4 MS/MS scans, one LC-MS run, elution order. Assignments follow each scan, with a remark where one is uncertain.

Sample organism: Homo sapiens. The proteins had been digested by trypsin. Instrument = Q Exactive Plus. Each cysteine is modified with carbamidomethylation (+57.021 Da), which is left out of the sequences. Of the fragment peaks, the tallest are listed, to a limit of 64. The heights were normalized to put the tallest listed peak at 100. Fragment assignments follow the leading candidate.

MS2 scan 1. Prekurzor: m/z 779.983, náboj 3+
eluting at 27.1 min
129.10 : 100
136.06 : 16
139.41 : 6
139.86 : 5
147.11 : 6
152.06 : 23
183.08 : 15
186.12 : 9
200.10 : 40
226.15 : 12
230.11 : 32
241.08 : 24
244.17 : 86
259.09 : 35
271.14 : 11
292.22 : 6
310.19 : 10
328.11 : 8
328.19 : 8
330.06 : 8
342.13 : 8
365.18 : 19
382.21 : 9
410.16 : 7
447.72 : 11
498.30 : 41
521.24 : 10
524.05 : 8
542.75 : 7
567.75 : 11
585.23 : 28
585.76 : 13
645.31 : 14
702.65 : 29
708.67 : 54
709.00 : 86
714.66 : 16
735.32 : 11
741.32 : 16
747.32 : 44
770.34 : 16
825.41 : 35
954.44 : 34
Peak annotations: [(129.10, "y1-H2O"), (244.17, "y2"), (747.32, "precursor-H3PO4^3"), (498.30, "b5"), (825.41, "b8-H3PO4"), (954.44, "b9-H3PO4"), (585.23, "y5"), (770.34, "y7"), (226.15, "y2-H2O"), (271.14, "internal-AQA"), (310.19, "b3-H2O"), (382.21, "b4-NH3"), (328.19, "b3"), (147.11, "y1")]
Proposed peptide: KAQAVS[Phospho]EEEEEEEGKSSS[Phospho]PK
Conf.: 65%
Other candidates: KAQAVS[Phospho]EEEEEEEGKS[Phospho]SSPK [15%]; KAQAVS[Phospho]EEEEEEEGKSS[Phospho]SPK [10%]
Precursor neutral mass: 2336.927 Da

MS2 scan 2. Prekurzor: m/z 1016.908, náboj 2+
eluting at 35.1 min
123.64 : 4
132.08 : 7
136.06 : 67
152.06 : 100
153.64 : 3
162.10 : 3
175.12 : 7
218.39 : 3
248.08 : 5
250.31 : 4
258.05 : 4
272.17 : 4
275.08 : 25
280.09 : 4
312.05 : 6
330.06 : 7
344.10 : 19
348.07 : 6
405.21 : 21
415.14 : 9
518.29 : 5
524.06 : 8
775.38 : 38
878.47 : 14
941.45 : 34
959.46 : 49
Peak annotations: [(959.46, "y8"), (775.38, "y6"), (941.45, "y8-H2O"), (275.08, "b2"), (405.21, "y3"), (344.10, "b3-H2O"), (415.14, "b4-H2O"), (175.12, "y1"), (518.29, "y4"), (258.05, "b2-NH3")]
Proposed peptide: NCSASTSQAS[Phospho]PSPCITER
Conf.: 75%
Precursor neutral mass: 2031.801 Da

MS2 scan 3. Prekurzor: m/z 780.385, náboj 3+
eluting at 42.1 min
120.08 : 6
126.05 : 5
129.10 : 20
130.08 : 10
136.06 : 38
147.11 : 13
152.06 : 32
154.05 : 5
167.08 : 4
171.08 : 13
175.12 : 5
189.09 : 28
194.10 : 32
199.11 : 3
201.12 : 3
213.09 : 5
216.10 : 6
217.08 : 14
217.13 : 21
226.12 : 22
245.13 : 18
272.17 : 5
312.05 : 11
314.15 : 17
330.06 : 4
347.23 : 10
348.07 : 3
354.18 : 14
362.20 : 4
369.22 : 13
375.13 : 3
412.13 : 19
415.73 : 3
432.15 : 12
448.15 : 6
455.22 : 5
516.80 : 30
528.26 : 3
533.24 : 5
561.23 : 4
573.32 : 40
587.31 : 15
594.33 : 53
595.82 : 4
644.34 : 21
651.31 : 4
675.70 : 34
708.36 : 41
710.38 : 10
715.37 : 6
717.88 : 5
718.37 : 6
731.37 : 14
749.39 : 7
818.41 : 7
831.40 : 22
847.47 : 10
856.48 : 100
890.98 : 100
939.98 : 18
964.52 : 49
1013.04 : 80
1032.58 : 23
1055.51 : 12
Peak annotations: [(856.48, "y15^2"), (890.98, "y16-H3PO4^2"), (1013.04, "y18-H3PO4^2"), (964.52, "y17-H3PO4^2"), (708.36, "y18^3"), (573.32, "y5"), (516.80, "y9^2"), (189.09, "a2"), (1032.58, "y9"), (217.13, "internal-PF-CO"), (129.10, "y1-H2O"), (412.13, "internal-PFS[Phospho]"), (245.13, "internal-PF"), (939.98, "y16^2"), (217.08, "b2"), (147.11, "y1"), (347.23, "y3"), (130.08, "y1-NH3"), (847.47, "y15-H2O^2"), (710.38, "y6"), (120.08, "F immonium"), (201.12, "internal-SL")]
Proposed peptide: SEPFS[Phospho]PSLRPEPPKHPESIK
Conf.: 85%
PTMs: phosphorylation on S5 | Formula: C102H160N27O34P | Calculated mass: 2338.1359 Da | Precursor neutral mass: 2338.133 Da

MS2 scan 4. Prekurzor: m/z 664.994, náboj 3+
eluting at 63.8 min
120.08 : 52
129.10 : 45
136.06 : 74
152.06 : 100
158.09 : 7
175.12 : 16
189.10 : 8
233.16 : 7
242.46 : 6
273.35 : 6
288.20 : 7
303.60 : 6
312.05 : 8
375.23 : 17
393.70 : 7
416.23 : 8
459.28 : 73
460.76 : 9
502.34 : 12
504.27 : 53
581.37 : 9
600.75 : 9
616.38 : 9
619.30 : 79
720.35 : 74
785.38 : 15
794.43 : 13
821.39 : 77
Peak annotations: [(619.30, "y5"), (821.39, "y7"), (720.35, "y6"), (504.27, "y4"), (120.08, "F immonium"), (375.23, "y3"), (175.12, "y1"), (502.34, "b4"), (616.38, "b6"), (158.09, "y1-NH3"), (288.20, "y2")]
Proposed peptide: KLFIGGLS[Phospho]FETTDESLR
Conf.: 99%
PTMs: phosphorylation on S8 | Formula: C86H138N21O31P | Calculated mass: 1991.9605 Da | Precursor neutral mass: 1991.960 Da